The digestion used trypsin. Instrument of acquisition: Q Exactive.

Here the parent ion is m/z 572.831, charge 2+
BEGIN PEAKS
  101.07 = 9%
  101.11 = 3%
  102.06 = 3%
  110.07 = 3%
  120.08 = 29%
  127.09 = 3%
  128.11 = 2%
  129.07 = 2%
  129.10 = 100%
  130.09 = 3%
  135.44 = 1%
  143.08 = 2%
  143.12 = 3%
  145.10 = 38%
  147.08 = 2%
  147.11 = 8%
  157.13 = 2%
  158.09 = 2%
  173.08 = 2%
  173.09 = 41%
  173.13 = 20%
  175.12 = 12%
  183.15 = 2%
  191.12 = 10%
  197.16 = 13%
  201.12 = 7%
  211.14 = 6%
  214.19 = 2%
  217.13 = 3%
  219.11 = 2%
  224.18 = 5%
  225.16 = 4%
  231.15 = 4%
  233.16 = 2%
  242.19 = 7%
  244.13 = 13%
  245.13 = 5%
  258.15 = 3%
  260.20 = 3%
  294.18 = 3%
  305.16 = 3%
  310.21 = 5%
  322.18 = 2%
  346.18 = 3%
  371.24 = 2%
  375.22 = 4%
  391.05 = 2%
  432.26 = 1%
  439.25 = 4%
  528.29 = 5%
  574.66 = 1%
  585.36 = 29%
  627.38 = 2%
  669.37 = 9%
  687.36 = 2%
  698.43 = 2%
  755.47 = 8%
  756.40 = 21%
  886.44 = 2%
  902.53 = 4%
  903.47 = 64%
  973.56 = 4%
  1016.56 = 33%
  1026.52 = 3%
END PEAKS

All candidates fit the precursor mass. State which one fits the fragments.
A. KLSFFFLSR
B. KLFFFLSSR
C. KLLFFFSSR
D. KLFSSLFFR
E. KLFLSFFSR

D (KLFSSLFFR). The number of matched b and y ions is 5 for A, 5 for B, 4 for C, 7 for D and 5 for E.

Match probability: 0.99
What each peak is:
m/z 101.11: a(1)
m/z 120.08: imm F
m/z 158.09: y(1)-NH3
m/z 175.12: y(1)
m/z 214.19: a(2)
m/z 224.18: b(2)-H2O
m/z 225.16: b(2)-NH3
m/z 242.19: b(2)
m/z 305.16: y(2)-NH3
m/z 322.18: y(2)
m/z 371.24: b(3)-H2O
m/z 669.37: y(5)
m/z 756.40: y(6)
m/z 886.44: y(7)-NH3
m/z 903.47: y(7)
m/z 1016.56: y(8)